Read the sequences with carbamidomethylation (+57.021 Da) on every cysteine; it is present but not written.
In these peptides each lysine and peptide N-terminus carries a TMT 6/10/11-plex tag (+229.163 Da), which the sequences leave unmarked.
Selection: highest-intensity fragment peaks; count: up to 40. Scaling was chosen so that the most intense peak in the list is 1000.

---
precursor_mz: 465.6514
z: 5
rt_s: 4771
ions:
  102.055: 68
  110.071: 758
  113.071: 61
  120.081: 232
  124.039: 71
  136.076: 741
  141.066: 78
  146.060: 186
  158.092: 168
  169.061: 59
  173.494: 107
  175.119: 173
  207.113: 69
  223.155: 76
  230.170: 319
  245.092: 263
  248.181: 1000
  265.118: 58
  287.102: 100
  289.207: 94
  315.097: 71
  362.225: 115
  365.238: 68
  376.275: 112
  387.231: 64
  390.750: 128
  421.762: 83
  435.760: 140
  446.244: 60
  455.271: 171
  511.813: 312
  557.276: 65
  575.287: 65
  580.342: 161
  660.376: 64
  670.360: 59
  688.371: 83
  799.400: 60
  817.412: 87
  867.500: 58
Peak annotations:
102.06,E immonium
110.07,H immonium
120.08,F immonium
136.08,Y immonium
158.09,y1-NH3
175.12,y1
230.17,whole tag
387.23,y7^3+
390.75,y4^2+
455.27,y5^2+
511.81,y6^2+
580.34,y7^2+
Proposed peptides:
- NAYEESLEHLETFKR: 90%
PTMs: only the fixed ones
Formula: C98[13C]8H164N24[15N]2O32
Calculated mass: 2323.2214 Da
Precursor error: -0.3 ppm
Intensity explained: 49%
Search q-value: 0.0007
Neutral mass: 2323.221 Da

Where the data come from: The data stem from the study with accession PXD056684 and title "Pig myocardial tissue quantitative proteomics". The sample was obtained from Sus scrofa domesticus. Sample details: strain: Large White; material: myocardial tissue. Cleaved with trypsin. Instrument = Orbitrap Fusion; fragmentation = HCD.